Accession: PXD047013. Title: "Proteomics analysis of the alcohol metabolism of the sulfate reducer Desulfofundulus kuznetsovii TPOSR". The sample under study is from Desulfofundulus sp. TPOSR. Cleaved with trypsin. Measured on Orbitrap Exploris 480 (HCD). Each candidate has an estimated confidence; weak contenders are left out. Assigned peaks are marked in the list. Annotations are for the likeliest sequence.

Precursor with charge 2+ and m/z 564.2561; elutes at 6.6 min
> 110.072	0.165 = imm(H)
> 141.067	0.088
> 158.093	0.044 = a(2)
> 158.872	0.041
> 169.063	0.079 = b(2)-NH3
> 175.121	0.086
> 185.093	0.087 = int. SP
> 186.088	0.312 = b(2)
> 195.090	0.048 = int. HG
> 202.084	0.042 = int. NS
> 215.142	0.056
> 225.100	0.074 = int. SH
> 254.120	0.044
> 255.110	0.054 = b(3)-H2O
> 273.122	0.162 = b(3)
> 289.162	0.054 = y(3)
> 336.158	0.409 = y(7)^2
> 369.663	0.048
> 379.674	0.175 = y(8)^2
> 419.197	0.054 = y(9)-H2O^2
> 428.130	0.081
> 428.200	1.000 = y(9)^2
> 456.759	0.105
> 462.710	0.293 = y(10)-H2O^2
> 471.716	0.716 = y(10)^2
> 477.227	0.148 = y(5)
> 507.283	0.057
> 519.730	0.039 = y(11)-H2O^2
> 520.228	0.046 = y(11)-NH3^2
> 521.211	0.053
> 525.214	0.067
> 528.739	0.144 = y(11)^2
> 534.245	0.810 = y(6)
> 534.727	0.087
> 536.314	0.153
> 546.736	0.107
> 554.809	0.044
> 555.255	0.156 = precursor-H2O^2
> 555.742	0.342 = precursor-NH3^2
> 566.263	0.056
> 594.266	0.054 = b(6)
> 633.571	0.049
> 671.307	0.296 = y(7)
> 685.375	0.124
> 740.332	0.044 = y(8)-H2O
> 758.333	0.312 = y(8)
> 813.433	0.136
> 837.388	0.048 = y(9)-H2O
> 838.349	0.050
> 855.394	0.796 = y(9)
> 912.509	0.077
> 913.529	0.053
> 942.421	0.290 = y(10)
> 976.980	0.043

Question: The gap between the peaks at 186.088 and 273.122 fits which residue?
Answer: Gap 87.034: serine (S), residue mass 87.032.

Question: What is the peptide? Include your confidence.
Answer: ANSPSHGGMGRG
P(correct): 0.99